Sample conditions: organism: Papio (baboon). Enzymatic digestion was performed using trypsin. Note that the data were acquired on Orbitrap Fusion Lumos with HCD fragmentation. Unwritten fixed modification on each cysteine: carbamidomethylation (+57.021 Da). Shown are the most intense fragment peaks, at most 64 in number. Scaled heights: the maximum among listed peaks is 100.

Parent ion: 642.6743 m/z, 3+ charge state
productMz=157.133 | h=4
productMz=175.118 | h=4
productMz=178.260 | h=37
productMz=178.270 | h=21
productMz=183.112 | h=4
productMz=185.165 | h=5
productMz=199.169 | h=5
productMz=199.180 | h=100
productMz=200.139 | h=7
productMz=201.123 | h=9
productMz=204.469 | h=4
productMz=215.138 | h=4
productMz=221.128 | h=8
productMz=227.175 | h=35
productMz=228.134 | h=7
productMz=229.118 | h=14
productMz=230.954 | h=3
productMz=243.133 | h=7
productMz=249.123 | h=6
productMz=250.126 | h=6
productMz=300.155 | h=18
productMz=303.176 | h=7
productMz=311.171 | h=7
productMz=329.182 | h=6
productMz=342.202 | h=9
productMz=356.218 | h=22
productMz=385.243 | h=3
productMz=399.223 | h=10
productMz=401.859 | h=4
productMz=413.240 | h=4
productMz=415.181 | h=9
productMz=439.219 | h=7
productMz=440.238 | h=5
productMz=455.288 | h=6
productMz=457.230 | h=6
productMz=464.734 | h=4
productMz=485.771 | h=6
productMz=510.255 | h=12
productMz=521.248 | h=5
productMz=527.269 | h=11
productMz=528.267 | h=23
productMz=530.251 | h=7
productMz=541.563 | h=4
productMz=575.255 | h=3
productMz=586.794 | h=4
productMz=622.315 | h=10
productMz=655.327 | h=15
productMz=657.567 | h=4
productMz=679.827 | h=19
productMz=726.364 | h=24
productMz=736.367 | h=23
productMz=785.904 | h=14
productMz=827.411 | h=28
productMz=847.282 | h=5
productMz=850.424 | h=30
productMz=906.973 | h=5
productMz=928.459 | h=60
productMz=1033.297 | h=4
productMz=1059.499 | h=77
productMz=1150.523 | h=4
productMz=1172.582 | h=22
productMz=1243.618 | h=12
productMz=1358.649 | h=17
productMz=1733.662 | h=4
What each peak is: a2 = 199.180, y9 = 1059.499, y8 = 928.459, b2 = 227.175, y15(2+) = 850.424, y7 = 827.411, y6 = 726.364, y13(2+) = 736.367, b3 = 356.218, y10 = 1172.582, y12(2+) = 679.827, internal-IDA = 300.155, y12 = 1358.649, y5 = 655.327, internal-EV = 229.118, y14(2+) = 785.904, y11 = 1243.618, y4 = 527.269, y11(2+) = 622.315, internal-VIDA = 399.223, internal-EV-28 = 201.123, internal-IEV = 342.202, internal-IE = 243.133, y2 = 303.176, y9(2+) = 530.251, internal-EVID = 457.230, b4 = 455.288, y16(2+) = 906.973, y3 = 440.238, y9-18(2+) = 521.248, y10(2+) = 586.794, internal-IE-28 = 215.138, internal-IDAI = 413.240, y8(2+) = 464.734, y1 = 175.118
Best hit: IIEVIDAIMTTAQSHQR
Est. probability: 99%
Competing matches: none in contention
Modified residues: none
Molecular formula: C82H140N24O27S
Calculated mass: 1925.0040 Da
Bonds covered: 16 of 16
Protein match: ATP-dependent 6-phosphofructokinase (PFKP, A0A8I5N1Y0)
Location: 156-172
Residues whose order the peaks leave open: none